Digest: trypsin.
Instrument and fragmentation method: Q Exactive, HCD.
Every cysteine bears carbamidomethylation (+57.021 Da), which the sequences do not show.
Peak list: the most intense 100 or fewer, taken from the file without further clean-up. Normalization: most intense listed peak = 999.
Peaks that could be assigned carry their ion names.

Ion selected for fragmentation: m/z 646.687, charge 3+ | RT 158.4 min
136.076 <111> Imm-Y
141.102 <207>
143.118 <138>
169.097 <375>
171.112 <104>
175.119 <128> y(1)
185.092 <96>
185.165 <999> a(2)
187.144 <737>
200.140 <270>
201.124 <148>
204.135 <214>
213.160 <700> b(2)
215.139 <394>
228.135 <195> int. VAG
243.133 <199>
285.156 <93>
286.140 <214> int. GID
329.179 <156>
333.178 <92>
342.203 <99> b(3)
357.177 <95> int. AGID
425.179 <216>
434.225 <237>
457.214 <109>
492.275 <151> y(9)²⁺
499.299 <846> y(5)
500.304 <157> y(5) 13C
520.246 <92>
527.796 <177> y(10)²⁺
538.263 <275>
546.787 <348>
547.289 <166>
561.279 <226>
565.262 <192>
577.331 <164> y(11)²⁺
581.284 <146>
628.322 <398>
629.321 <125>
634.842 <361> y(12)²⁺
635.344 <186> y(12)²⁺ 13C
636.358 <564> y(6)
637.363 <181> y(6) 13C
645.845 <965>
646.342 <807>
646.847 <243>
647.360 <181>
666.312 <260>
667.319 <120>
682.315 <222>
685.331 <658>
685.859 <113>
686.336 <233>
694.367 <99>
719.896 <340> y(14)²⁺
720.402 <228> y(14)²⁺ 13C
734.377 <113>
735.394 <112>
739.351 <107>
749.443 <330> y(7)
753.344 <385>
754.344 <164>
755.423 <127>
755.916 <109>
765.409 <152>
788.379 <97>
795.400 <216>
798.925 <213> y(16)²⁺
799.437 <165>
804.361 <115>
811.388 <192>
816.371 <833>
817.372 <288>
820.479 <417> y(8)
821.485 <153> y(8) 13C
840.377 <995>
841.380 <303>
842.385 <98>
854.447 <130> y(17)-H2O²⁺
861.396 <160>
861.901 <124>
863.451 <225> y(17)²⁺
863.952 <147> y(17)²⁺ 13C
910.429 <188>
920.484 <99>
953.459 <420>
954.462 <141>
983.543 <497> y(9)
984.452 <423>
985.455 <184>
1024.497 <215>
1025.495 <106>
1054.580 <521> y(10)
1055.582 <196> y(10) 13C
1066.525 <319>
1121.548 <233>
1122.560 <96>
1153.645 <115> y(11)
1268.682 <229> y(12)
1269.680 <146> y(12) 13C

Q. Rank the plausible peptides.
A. VLESAGIDVAYAIHPVAGR
Confidence: 0.99
Further peaks fit a co-eluting peptide: ATHDIFMPALSSTMTEGK, 3+, precursor 646.31. Ions: y(2) 204.14, y(3) 333.18, b(4) 425.18, y(4) 434.23, b(5) 538.26, y(5) 565.26, y(6) 666.31, b(6) 685.33, y(7) 753.34, b(7) 816.37, y(8) 840.38, y(9) 953.46, y(10) 1024.50, y(11) 1121.55